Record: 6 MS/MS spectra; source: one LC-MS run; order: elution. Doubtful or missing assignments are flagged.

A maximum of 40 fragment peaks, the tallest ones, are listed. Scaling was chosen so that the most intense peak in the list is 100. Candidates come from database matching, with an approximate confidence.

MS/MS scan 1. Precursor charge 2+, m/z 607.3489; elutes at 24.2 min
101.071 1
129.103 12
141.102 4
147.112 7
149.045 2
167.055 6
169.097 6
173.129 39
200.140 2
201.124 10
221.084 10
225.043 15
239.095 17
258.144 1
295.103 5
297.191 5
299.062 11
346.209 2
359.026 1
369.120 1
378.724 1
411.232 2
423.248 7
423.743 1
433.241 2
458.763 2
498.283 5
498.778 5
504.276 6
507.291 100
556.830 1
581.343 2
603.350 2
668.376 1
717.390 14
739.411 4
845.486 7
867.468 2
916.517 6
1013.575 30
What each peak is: {"imm. Q": 101.071, "y(1)-H2O": 129.103, "int(PA-CO)": 141.102, "y(1)": 147.112, "int(PA)": 169.097, "a(2)": 173.129, "int(AK)": 200.140, "b(2)": 201.124, "y(2)-NH3": 258.144, "int(PAK)": 297.191, "y(3)": 346.209, "int(PAKN)": 411.232, "y(8) 2+": 423.248, "y(4)": 433.241, "y(9) 2+": 458.763, "y(10)-H2O 2+": 498.283, "y(10)-NH3 2+": 498.778, "y(5)": 504.276, "y(10) 2+": 507.291, "y(11) 2+": 556.830, "int(PAKNVA)": 581.343, "y(6)": 603.350, "y(7)": 717.390, "y(8)": 845.486, "y(9)": 916.517, "y(10)": 1013.575}
Potential peptides:
* TVPAKNVASAQK [0.99]
Theoretical neutral mass: 1212.6826 Da
Protein match: Multidrug resistance protein MexA (mexA, P52477)
Protein's organism: Pseudomonas aeruginosa

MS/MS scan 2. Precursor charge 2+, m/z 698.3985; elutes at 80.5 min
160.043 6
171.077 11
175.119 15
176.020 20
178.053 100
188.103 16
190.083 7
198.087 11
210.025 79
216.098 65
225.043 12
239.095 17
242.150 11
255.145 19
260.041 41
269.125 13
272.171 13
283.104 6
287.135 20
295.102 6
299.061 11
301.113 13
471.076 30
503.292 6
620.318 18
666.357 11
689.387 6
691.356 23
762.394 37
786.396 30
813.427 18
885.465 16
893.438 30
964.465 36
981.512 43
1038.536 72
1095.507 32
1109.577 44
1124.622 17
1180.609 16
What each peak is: {"y(1)": 175.119, "b(3)": 242.150, "y(2)-NH3": 255.145, "y(2)": 272.171, "p-H2O 2+": 689.387, "y(8)": 786.396, "y(9)": 885.465, "b(12)": 1124.622}
Potential peptides:
* VAALRVPGAASMPR [0.90]
Theoretical neutral mass: 1394.7816 Da
Protein match: Aspartate--tRNA(Asp/Asn) ligase (aspS, Q51422)
Protein's organism: Pseudomonas aeruginosa
Apparently also in the isolation window: NTAAGPAFYQSIR [z=2] - b(2) 216.098, b(3) 287.135, y(4) 503.292, y(5) 666.357, y(6) 813.427, y(8) 981.512, y(9) 1038.536, y(10) 1109.577, y(11) 1180.609

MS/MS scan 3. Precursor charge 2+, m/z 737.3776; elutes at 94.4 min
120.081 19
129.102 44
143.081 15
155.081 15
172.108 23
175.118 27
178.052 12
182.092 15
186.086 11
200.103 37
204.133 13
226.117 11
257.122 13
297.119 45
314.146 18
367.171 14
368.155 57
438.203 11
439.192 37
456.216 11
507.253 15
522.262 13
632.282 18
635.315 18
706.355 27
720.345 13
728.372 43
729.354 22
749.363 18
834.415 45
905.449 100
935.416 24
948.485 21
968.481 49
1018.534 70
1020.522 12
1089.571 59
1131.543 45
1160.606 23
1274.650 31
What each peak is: {"int(AA)": 143.081, "a(2)": 172.108, "y(1)": 175.118, "b(2)-H2O": 182.092, "int(AN)": 186.086, "b(2)": 200.103, "int(ANA)": 257.122, "b(3)-NH3": 297.119, "b(3)": 314.146, "b(4)-H2O": 367.171, "b(4)-NH3": 368.155, "b(5)-NH3": 439.192, "b(5)": 456.216, "y(5)": 635.315, "y(6)": 706.355, "p-H2O 2+": 728.372, "y(7)": 834.415, "y(8)": 905.449, "y(9)": 1018.534, "y(10)": 1089.571, "y(11)": 1160.606, "y(12)": 1274.650}
Potential peptides:
* QANAALAQASELMR [0.99]
Theoretical neutral mass: 1472.7406 Da
Protein match: Mce/MlaD domain-containing protein (PA3213, Q9HZ27)
Protein's organism: Pseudomonas aeruginosa

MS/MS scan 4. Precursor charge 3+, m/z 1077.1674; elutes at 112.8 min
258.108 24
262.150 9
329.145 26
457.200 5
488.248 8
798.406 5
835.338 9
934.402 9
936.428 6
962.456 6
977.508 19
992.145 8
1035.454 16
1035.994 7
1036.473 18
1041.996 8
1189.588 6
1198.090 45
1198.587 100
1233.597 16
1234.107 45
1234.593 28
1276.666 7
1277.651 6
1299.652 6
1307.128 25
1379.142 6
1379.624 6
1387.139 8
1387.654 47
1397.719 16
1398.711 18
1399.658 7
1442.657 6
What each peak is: {"b(3)": 258.108, "y(2)": 262.150, "b(4)": 329.145, "b(5)": 457.200, "y(4)": 488.248, "b(8)": 835.338, "y(8)": 934.402, "y(16) 2+": 936.428, "y(9)": 1035.454, "y(18) 2+": 1035.994, "y(21)-NH3 2+": 1189.588, "y(21) 2+": 1198.090, "y(21) 2+ M+1": 1198.587, "y(22) 2+": 1233.597, "y(22) 2+ M+1": 1234.107, "y(23) 2+": 1307.128, "y(24) 2+": 1387.139, "y(25)-NH3 2+": 1442.657}
Potential peptides:
* GAEAQC[+57.0215]FAPNIAQHHVVNHLTGEEMPESR [0.90]
Theoretical neutral mass: 3228.4829 Da
Protein match: Glyoxalase (PA5245, Q9HTU9)
Protein's organism: Pseudomonas aeruginosa

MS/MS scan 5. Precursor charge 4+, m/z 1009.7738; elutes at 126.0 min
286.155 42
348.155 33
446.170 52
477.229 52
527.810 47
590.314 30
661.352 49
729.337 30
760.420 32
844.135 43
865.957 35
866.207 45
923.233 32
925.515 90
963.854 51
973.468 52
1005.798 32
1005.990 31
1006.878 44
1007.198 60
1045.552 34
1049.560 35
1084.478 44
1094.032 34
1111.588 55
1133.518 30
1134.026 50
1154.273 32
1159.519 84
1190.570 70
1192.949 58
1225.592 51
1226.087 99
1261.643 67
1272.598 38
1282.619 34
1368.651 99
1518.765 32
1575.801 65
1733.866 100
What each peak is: {"b(3)": 348.155, "y(9) 2+": 527.810, "y(23) 3+": 844.135, "y(17) 2+": 925.515, "y(26) 3+": 963.854, "y(28) 3+": 1049.560, "b(19) 2+": 1094.032, "y(29) 3+": 1111.588, "y(31) 3+": 1154.273}
Potential peptides:
* FAELDGAWKEPFDAQRPLDTPQGIALDRPQVATQVR [0.90]
Theoretical neutral mass: 4035.0603 Da
Protein match: Acyl-homoserine lactone acylase PvdQ (pvdQ, Q9I194)
Protein's organism: Pseudomonas aeruginosa

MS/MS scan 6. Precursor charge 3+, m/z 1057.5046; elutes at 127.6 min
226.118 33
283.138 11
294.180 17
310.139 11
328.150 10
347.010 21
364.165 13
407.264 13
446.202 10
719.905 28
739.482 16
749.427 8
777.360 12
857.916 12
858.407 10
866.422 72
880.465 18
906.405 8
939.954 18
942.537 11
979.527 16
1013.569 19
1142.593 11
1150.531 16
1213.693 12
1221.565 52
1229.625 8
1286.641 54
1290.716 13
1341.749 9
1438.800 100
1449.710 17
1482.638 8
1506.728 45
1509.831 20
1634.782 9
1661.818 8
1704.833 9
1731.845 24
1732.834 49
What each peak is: {"y(7)": 777.360, "b(16)-H2O 2+": 866.422, "y(8)": 906.405, "y(10)": 1150.531, "y(23)-H2O 2+": 1221.565, "b(13)": 1482.638}
Potential peptides:
* LMDFGFHAPTMSFPVAGTLMIEPTESESK [0.60]

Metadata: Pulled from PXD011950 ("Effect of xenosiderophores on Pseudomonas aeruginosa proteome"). Taxon: Pseudomonas aeruginosa PAO1. Recorded for this sample: strain: PAO1; material: cell lysate; medium: iron-starvation medium. The digest was prepared with trypsin. MS/MS acquired on Q Exactive.